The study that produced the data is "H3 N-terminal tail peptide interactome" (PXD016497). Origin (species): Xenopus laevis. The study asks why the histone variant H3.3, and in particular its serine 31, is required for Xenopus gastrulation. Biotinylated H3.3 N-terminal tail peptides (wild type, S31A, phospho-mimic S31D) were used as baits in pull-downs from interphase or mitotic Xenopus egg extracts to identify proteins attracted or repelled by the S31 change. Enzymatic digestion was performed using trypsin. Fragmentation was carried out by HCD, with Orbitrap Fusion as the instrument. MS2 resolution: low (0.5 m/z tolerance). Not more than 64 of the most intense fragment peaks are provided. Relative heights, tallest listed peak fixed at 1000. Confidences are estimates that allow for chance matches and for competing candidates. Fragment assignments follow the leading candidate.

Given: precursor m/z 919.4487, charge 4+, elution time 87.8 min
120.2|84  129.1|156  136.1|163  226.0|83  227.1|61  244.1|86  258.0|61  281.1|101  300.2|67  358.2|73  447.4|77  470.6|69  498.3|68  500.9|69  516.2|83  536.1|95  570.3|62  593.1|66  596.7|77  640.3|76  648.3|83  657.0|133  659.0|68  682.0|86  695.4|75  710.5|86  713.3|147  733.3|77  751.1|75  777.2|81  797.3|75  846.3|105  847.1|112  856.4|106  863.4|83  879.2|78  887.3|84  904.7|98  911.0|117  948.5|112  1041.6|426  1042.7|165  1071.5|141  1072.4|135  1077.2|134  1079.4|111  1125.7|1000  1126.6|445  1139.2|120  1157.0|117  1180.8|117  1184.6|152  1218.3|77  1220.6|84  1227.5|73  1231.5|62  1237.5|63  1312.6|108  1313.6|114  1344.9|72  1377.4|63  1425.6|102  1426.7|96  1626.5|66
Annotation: y7+ at 856.4, y10+ at 1227.5, y18++ at 1041.6, y19++ at 1077.2, y20++ at 1125.7, b5+ at 648.3, b7++ at 470.6, b8+ at 1071.5, b8++ at 536.1, b9+ at 1184.6, b9++ at 593.1, b10+ at 1312.6, b10++ at 657.0, b11+ at 1425.6, b11++ at 713.3, b13++ at 797.3, b14++ at 846.3, imm. Y at 136.1, b11+ isotope at 1426.7
Candidates, best first:
#1 YTQRVEYMLQLPAPMEAALNKEELSAYEQCR (90%)
Mods: none
Precursor error: +2.1 ppm
Cleavages seen: 11 of 30
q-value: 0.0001